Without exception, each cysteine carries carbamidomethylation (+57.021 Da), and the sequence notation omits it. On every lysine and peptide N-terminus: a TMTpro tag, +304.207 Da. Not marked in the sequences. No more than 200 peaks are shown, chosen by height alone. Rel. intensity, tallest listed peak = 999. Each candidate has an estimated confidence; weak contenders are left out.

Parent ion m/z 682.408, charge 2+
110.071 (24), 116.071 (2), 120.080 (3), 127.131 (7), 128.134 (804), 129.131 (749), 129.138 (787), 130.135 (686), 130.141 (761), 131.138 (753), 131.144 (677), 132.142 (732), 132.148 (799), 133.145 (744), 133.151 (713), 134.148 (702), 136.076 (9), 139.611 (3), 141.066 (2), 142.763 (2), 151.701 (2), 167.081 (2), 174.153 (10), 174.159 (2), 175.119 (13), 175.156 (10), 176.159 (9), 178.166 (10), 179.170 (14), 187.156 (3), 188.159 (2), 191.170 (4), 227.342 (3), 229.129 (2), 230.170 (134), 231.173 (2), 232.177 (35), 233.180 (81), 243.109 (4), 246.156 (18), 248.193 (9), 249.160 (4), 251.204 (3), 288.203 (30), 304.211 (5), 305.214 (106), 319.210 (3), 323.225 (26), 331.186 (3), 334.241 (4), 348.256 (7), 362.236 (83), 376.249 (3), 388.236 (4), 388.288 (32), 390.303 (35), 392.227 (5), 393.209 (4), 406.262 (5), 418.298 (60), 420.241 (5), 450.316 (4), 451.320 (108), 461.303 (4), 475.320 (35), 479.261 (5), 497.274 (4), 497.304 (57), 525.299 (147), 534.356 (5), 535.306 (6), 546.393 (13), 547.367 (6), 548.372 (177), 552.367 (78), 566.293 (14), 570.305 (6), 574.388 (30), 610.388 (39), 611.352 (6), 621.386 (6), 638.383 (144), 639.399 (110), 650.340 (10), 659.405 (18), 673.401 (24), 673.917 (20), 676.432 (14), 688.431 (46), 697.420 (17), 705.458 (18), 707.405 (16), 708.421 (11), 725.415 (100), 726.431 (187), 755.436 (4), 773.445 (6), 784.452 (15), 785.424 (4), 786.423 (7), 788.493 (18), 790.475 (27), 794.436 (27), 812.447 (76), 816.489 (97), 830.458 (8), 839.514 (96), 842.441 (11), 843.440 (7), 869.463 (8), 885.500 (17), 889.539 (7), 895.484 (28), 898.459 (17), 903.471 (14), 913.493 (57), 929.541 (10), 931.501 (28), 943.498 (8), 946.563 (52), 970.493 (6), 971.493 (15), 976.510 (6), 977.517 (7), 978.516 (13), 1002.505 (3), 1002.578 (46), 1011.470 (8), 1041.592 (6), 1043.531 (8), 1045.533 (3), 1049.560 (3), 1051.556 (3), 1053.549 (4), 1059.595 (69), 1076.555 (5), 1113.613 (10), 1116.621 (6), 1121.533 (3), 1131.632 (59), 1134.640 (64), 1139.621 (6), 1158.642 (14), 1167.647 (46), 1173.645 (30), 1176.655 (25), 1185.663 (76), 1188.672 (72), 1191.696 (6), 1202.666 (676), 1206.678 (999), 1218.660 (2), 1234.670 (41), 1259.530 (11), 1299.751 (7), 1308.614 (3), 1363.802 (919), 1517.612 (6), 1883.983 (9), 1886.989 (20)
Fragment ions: 451.32: y1; 552.37: y2; 639.40: y3; 726.43: y4; 839.51: y5; 1002.58: y6; 362.24: b1; 525.30: b2; 638.38: b3; 725.42: b4; 812.45: b5; 913.49: b6; 534.36: y2-H2O; 621.39: y3-H2O; 708.42: y4-H2O; 707.41: b4-H2O; 794.44: b5-H2O; 895.48: b6-H2O; 334.24: a1; 497.30: a2; 610.39: a3; 697.42: a4; 784.45: a5; 885.50: a6; 673.40: parent-H2O++; 1363.80: parent; 136.08: imm. Y; 305.21: intact tag; 127.13: reporter ion; 128.13: reporter ion; 129.13: reporter ion; 129.14: reporter ion; 130.14: reporter ion; 130.14: reporter ion; 131.14: reporter ion; 131.14: reporter ion; 132.14: reporter ion; 132.15: reporter ion; 133.15: reporter ion; 133.15: reporter ion; 134.15: reporter ion
Best candidate: GYLSSTK
How sure: 99%
Bonds covered: 6 of 6; Residues whose order the peaks leave open: none
Another precursor seems to contribute: IGVNQPK [z=2] - 475.32: b2; 548.37: y2; 574.39: b3; 676.43: y3; 688.43: b4; 790.48: y4; 816.49: b5; 889.54: y5; 946.56: y6

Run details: The sample comes from Rattus norvegicus. Sample conditions: material: hippocampus; time: aged (70 weeks old at start); tmt mix: ethanol gavage and water gavage rats; fraction: 13. Proteins were subjected to digestion with trypsin. Instrument | Q Exactive HF.